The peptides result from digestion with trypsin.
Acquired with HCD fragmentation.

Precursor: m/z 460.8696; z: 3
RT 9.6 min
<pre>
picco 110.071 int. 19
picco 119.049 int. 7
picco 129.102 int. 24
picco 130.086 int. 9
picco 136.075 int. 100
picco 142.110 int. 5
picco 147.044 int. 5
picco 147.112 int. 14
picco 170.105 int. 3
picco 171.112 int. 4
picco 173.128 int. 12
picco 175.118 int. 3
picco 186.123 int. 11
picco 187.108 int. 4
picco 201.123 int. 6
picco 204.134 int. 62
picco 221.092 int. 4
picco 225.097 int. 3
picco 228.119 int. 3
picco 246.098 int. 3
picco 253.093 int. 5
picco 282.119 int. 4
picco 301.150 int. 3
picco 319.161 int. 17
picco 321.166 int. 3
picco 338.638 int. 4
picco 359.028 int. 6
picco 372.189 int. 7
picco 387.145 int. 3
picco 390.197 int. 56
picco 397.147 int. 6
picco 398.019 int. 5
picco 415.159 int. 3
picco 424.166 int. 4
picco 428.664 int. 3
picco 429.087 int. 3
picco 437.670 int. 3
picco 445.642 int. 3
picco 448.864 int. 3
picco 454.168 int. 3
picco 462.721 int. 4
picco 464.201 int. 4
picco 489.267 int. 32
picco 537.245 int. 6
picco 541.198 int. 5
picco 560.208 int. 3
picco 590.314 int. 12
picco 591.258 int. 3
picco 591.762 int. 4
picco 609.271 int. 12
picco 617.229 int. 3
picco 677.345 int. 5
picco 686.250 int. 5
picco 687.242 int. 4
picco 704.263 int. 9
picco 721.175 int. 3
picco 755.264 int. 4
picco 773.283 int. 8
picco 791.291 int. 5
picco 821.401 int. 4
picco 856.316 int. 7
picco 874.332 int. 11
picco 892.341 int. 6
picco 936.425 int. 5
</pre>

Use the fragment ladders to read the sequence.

The neutral mass of the precursor (m/z 460.8696, 3+) is 1379.587 Da.

y ions in order from the C-terminus, measured from water plus a proton (19.018):
y1 147.112: +128.094 = K
y2 204.134: +57.022 = G
y3 319.161: +115.027 = D
y4 390.197: +71.036 = A
y5 489.267: +99.070 = V
y6 590.314: +101.047 = T
y7 677.345: +87.031 = S
y9 821.401: +144.056 = perhaps G + S (order unknown)
y10 936.425: +115.024 = D
How far from the last y ion to MH+? 444.17 = unidentified residues

b ladder from the N-terminus, baseline proton = 1.007:
b2 221.092: +220.085 = perhaps G + Y (order unknown)
b 560.208: +339.116 = unidentified residues
b 617.229: +57.021 = G
b 704.263: +87.034 = S
b 791.291: +87.028 = S
b 892.341: +101.050 = T

Between the cleavages of b 221.092 and y 936.425, by the precursor mass: 224.08 = perhaps H + S (order unknown)

These steps get as far as <gap 220.085><gap 224.08>DGSSTVADGK, leaving the gaps open.

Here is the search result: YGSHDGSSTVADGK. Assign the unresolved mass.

- YG: calculated 220.085, observed 220.085
- SH: calculated 224.091, observed 224.08
Peptide mass: 1379.595 Da (calculated).

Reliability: 90%
What each peak is: 136.075 imm(Y), 204.134 y2, 390.197 y4, 489.267 y5, 129.102 y1-H2O, 110.071 imm(H), 319.161 y3, 147.112 y1, 609.271 y13^2, 173.128 internal TV-CO, 590.314 y6, 874.332 b9-H2O, 186.123 y2-H2O, 704.263 b7, 130.086 y1-NH3, 773.283 b8-H2O, 372.189 y4-H2O, 397.147 internal GSHD, 892.341 b9, 537.245 y11^2, 201.123 internal TV, 677.345 y7, 686.250 b7-H2O, 936.425 y10, 791.291 b8, 253.093 internal HD, 821.401 y9, 187.108 y2-NH3, 282.119 internal GSH, 171.112 internal VA, 221.092 b2, 437.670 b9-H2O^2, 225.097 internal SH, 560.208 b5, 301.150 y3-H2O, 387.145 b8-H2O^2, 617.229 b6